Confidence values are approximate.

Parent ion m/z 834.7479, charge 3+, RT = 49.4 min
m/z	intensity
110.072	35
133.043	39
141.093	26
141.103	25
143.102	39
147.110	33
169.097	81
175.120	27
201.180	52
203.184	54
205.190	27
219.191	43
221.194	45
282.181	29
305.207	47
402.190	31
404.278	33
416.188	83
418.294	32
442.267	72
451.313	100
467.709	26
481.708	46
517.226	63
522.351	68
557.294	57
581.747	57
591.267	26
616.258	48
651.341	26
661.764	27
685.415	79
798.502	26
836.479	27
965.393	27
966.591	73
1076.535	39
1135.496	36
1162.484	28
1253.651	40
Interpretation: [iTRAQ8plex]-HN[Deamidated]NC[Carbamidomethyl]MAEC[Carbamidomethyl]LTPAIYAK[iTRAQ8plex] (0.90) / [iTRAQ8plex]-HNN[Deamidated]C[Carbamidomethyl]MAEC[Carbamidomethyl]LTPAIYAK[iTRAQ8plex] (0.05)
Modifications: an iTRAQ 8-plex tag on the N-terminus, deamidation on N2, carbamidomethylation on C4, carbamidomethylation on C8 and an iTRAQ 8-plex tag on K16
Mass error: -4.3 ppm
Explained intensity: 56%
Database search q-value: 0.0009
Observed mass: 2501.222 Da
Order not fixed by the main ion series: N3-C4, L9-T10, P11-A12
Assigned peaks, taking the likeliest candidate:
  110.072 H immonium
  133.043 C(cam) immonium
  141.103 PA-CO internal
  169.097 PA internal
  282.181 PAI internal
  416.188 b4++
  442.267 b1
  451.313 y1
  481.708 b5++
  517.226 b6++
  522.351 y2
  557.294 b2
  581.747 b7++
  661.764 b8++
  685.415 y3
  798.502 y4
  966.591 y6
  1162.484 b7

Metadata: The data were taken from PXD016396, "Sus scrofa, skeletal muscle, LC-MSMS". Source organism: Sus scrofa domesticus. Experimental condition: run type: fraction series; strain: Duroc x Landrace x Large White crossbred; material: longissimus dorsi skeletal muscle; multiplexed diets: control (1.31% lysine), lysine deficiency (0.83% lysine), lysine rescue, pooled reference; fraction: 14. The protease here was trypsin. Instrument = Orbitrap Fusion; fragmentation = HCD.